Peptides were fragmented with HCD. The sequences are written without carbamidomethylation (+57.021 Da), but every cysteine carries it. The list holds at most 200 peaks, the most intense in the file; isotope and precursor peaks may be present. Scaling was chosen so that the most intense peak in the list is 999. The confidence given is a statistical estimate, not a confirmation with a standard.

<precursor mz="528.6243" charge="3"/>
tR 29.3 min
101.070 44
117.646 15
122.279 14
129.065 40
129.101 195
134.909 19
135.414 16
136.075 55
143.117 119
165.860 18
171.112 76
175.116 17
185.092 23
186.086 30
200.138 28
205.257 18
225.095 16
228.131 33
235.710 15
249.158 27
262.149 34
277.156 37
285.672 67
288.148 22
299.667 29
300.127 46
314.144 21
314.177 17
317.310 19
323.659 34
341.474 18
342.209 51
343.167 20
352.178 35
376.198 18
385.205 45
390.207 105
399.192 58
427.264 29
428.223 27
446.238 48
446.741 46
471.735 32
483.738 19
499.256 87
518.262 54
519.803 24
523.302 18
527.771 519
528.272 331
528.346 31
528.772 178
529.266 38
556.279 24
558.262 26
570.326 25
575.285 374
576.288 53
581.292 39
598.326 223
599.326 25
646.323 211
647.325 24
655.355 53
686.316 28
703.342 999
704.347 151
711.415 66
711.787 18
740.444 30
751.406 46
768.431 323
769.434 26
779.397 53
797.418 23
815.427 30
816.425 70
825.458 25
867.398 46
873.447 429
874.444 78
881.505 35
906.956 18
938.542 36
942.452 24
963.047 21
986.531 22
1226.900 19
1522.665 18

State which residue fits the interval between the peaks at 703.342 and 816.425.
Gap: 113.083 | Match: leucine or isoleucine (L/I) | Residue mass: 113.084

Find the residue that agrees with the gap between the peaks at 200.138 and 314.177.
The distance between the peaks is 114.039, which fits the residue mass of asparagine (N), 114.043.

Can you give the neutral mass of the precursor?
The m/z less the proton mass (1.00728), all multiplied by 3, is 1582.851 Da.

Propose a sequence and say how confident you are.
AKNGQVIGIGAGQQSR
ID confidence: 98%
Not ruled out: none in contention

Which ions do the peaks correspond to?
ion	m/z
y1 +R	175.116
y2 +S	262.149
y3 +Q	390.207
y4 +Q	518.262
y5 +G	575.285
y5 2+	288.148
y6 +A	646.323
y7 +G	703.342
y7 2+	352.178
y8 +I	816.425
y9 +G	873.447
y10 +I	986.531
b2 +AK	200.138
b3 +N	314.177
b5 +GQ	499.256
b6 +V	598.326
b6 2+	299.667
b7 +I	711.415
b8 +G	768.431
b9 +I	881.505
b10 +G	938.542
y5-NH3	558.262
y7-NH3	686.316
y7-H2O 2+	343.167
y9-H2O 2+	428.223
b8-NH3	751.406
internal GA	129.065
internal IG-CO	143.117
internal IG	171.112
internal GQ	186.086
internal QV	228.131
internal NGQ	300.127
internal GQQ	314.144
imm(Q)	101.070
y5 isotope	576.288
b6 isotope	599.326
y6 isotope	647.325
y7 isotope	704.347
b8 isotope	769.434
y9 isotope	874.444

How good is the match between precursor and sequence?
Taking 528.6253 as the calculated m/z, the error equals -1.8 ppm.